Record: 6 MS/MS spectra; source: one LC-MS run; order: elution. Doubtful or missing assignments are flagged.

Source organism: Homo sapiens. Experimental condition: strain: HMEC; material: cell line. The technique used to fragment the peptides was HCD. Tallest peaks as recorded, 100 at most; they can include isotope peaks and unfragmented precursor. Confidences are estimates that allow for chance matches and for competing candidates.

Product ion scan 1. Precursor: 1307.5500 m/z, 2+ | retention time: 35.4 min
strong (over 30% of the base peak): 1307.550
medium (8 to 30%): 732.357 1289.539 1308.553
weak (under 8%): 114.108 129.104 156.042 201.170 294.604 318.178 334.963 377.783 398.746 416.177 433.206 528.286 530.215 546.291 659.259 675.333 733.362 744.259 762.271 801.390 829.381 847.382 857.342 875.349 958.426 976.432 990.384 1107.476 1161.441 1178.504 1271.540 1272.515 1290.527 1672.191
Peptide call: DFN(+0.98)SEEDAKAAKEAMEDGEIDGNK (prob. 55%); or DFNSEEDAKAAKEAMEDGEIDGNK isolated at M+1 (prob. 35%)
Observed mass: 2613.085 Da
What each peak is (first sequence): y(1)-H2O at 129.104, y(3) at 318.178, y(4)-NH3 at 416.177, y(4) at 433.206, y(5)-H2O at 528.286, y(5) at 546.291, y(6) at 675.333, y(7) at 732.357, y(7) 13C at 733.362, y(8) at 847.382, y(9) at 976.432, y(10) at 1107.476, y(11) at 1178.504, y(12)-H2O at 1289.539, y(12)-NH3 at 1290.527

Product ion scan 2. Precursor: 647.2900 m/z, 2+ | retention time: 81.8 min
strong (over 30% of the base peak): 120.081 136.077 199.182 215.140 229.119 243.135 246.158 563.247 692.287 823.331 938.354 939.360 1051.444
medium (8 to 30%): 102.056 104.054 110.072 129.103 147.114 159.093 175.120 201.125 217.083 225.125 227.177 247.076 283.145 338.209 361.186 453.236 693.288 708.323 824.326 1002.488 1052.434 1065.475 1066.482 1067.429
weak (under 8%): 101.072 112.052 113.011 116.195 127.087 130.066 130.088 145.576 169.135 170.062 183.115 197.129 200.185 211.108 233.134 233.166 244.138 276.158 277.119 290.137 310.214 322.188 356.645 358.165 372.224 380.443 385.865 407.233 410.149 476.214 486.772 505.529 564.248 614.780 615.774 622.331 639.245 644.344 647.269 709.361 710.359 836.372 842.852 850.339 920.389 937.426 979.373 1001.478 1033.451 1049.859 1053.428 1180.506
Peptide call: ELLDMESDDAR (prob. 99%)
Calculated monoisotopic mass: 1292.5554 Da | Observed mass: 1292.565 Da
What each peak is: a(1) at 102.056, imm(M) at 104.054, y(1) at 175.120, int(LL-CO) at 199.182, int(LL-CO) 13C at 200.185, int(LD-CO) at 201.125, a(2) at 215.140, int(ES) at 217.083, b(2)-H2O at 225.125, int(LL) at 227.177, int(LD) at 229.119, b(2) at 243.135, b(2) 13C at 244.138, y(2) at 246.158, int(DM) at 247.076, b(3)-H2O at 338.209, y(3) at 361.186, b(4)-H2O at 453.236, y(4) at 476.214, y(5) at 563.247, y(5) 13C at 564.248, y(6) at 692.287, y(6) 13C at 693.288, y(7) at 823.331, y(8) at 938.354, y(8) 13C at 939.360, y(9) at 1051.444

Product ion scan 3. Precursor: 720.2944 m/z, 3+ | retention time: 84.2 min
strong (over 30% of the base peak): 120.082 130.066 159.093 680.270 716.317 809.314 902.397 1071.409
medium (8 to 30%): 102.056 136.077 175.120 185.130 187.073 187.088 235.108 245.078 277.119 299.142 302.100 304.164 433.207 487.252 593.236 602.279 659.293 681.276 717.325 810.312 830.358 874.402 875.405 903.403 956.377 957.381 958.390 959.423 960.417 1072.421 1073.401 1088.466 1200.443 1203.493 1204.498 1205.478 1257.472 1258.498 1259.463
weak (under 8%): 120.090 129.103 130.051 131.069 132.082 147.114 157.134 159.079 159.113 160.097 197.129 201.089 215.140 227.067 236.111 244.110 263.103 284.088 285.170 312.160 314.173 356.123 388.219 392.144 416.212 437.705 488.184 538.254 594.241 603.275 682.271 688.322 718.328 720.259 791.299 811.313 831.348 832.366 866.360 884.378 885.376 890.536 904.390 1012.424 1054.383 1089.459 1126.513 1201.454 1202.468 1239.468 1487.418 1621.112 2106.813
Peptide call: RQMADGGWGEDFESC(+57.02)EER (prob. 99%)
Calculated monoisotopic mass: 2157.8480 Da | Observed mass: 2157.861 Da
What each peak is: imm(E) at 102.056, imm(F) at 120.082, int(AD-CO) at 159.079, imm(W) at 159.093, imm(W) 13C at 160.097, y(1) at 175.120, int(AD) at 187.073, int(ED-H2O) at 227.067, int(DF-CO) at 235.108, int(DF-CO) 13C at 236.111, int(GW) at 244.110, int(ED) at 245.078, int(DF) at 263.103, int(FE) at 277.119, int(GED-H2O) at 284.088, b(2) at 285.170, int(GED) at 302.100, y(2) at 304.164, a(3) at 388.219, int(EDF) at 392.144, b(3) at 416.212, y(3) at 433.207, b(4) at 487.252, int(WGED) at 488.184, y(4) at 593.236, y(4) 13C at 594.241, b(5) at 602.279, b(6) at 659.293, y(5) at 680.270, y(5) 13C at 681.276, a(7) at 688.322, b(7) at 716.317, b(7) 13C at 717.325, b(7) 13C2 at 718.328, y(6)-H2O at 791.299, y(6) at 809.314, y(6) 13C at 810.312, y(6) 13C2 at 811.313, a(8) at 874.402, a(8) 13C at 875.405, b(8)-H2O at 884.378, b(8)-H2O 13C at 885.376, b(8) at 902.397, b(8) 13C at 903.403, y(7) at 956.377, y(7) 13C at 957.381, y(7) 13C2 at 958.390, b(9) at 959.423, y(8)-NH3 at 1054.383, y(8) at 1071.409, y(8) 13C at 1072.421, b(10) at 1088.466, y(9) at 1200.443, y(9) 13C at 1201.454, b(11) at 1203.493, b(11) 13C at 1204.498, y(10)-H2O at 1239.468, y(10) at 1257.472

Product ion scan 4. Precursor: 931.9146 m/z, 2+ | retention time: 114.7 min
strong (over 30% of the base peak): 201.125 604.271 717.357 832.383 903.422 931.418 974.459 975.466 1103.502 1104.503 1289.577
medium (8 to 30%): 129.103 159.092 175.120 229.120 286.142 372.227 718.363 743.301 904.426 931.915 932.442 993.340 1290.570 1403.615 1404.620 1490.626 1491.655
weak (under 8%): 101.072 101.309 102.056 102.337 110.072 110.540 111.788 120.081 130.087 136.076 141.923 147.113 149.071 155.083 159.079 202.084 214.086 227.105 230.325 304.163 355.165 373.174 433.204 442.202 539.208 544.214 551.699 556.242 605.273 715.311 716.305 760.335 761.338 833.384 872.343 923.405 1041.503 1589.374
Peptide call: DLGSSNWEAADLGNEER (prob. 99%)
Calculated monoisotopic mass: 1861.8078 Da | Observed mass: 1861.815 Da
What each peak is: imm(E) at 102.056, imm(W) at 159.092, y(1) at 175.120, a(2) at 201.125, int(SN) at 202.084, b(2) at 229.120, b(3) at 286.142, y(2) at 304.163, b(4)-H2O at 355.165, b(4) at 373.174, y(3) at 433.204, b(6)-H2O at 556.242, y(5) at 604.271, y(5) 13C at 605.273, y(6) at 717.357, y(6) 13C at 718.363, b(7)-NH3 at 743.301, b(7) at 760.335, b(7) 13C at 761.338, y(7) at 832.383, y(7) 13C at 833.384, b(8)-NH3 at 872.343, y(8) at 903.422, y(8) 13C at 904.426, precursor-NH3++ at 923.405, precursor++ at 931.915, y(9) at 974.459, y(9) 13C at 975.466, y(10) at 1103.502, y(10) 13C at 1104.503, y(11) at 1289.577, y(11) 13C at 1290.570, y(12) at 1403.615, y(12) 13C at 1404.620

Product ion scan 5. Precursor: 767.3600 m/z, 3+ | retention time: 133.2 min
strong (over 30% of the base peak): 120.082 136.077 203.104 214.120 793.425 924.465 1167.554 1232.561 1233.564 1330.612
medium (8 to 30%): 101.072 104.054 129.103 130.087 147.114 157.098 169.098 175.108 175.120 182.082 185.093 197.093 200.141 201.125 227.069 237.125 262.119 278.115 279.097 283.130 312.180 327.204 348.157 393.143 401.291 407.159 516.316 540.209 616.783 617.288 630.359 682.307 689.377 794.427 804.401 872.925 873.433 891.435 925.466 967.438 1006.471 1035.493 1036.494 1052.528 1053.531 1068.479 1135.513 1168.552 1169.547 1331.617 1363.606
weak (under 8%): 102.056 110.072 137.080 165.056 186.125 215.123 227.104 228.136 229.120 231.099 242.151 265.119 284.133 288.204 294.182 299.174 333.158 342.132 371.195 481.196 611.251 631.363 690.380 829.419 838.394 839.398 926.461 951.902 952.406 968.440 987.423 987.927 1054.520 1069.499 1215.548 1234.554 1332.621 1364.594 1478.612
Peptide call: NVYDFKTTYDQMYNDLLR isolated at M+1 (prob. 70%); or N(+0.98)VYDFKTTYDQMYNDLLR (prob. 15%)
Observed mass: 2299.058 Da (M+1 peak)
What each peak is (first sequence): imm(Q) at 101.072, imm(M) at 104.054, imm(F) at 120.082, imm(Y) at 136.077, imm(Y) 13C at 137.080, int(TT-CO) at 175.108, y(1) at 175.120, int(TT-H2O) at 185.093, a(2) at 186.125, b(2)-NH3 at 197.093, int(DL-CO) at 201.125, int(TT) at 203.104, b(2) at 214.120, b(2) 13C at 215.123, int(DL) at 229.120, int(TY-CO) at 237.125, int(TY) at 265.119, int(YN) at 278.115, int(YD) at 279.097, y(2) at 288.204, int(YND) at 393.143, y(3) at 401.291, int(YDQ) at 407.159, int(TTYD) at 481.196, y(4) at 516.316, y(5) at 630.359, y(5) 13C at 631.363, y(6) at 793.425, y(6) 13C at 794.427, y(7) at 924.465, y(7) 13C at 925.466, y(8)-NH3 at 1035.493, y(8)-NH3 13C at 1036.494, y(8) at 1052.528, y(8) 13C at 1053.531, y(9) at 1167.554, y(9) 13C at 1168.552, y(9) 13C2 at 1169.547, y(10) at 1330.612, y(10) 13C at 1331.617, y(10) 13C2 at 1332.621

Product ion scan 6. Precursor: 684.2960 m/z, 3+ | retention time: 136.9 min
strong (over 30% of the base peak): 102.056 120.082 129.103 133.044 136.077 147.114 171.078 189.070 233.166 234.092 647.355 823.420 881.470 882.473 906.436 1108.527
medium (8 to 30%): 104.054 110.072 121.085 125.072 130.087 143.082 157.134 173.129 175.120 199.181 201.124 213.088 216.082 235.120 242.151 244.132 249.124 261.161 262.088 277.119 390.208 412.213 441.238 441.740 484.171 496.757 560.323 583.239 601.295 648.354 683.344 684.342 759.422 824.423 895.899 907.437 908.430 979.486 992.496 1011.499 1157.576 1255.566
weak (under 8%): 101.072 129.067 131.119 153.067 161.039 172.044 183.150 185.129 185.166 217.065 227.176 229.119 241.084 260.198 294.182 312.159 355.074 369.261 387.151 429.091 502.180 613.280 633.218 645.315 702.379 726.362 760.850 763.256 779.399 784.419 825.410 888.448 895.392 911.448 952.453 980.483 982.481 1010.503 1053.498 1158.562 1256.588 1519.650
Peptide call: C(+57.02)TN(+0.98)GVDDMFEPHSWNLK (prob. 99%)
Calculated monoisotopic mass: 2049.8561 Da | Observed mass: 2049.866 Da
What each peak is: imm(E) at 102.056, imm(M) at 104.054, imm(H) at 110.072, imm(F) at 120.082, imm(F) 13C at 121.085, y(1)-H2O at 129.103, y(1)-NH3 at 130.087, a(1) at 133.044, y(1) at 147.114, a(2) at 234.092, y(2) at 260.198, b(2) at 262.088, int(N(+0.98)GVD) at 387.151, y(7)++ at 441.238, y(7)++ 13C at 441.740, y(8)-H2O++ at 496.757, y(4) at 560.323, y(5) at 647.355, y(5) 13C at 648.354, b(7) at 763.256, y(6) at 784.419, y(7) at 881.470, y(7) 13C at 882.473, y(15)++ at 895.392, y(15)++ 13C at 895.899, y(8)-H2O at 992.496, y(8) at 1010.503, y(9) at 1157.576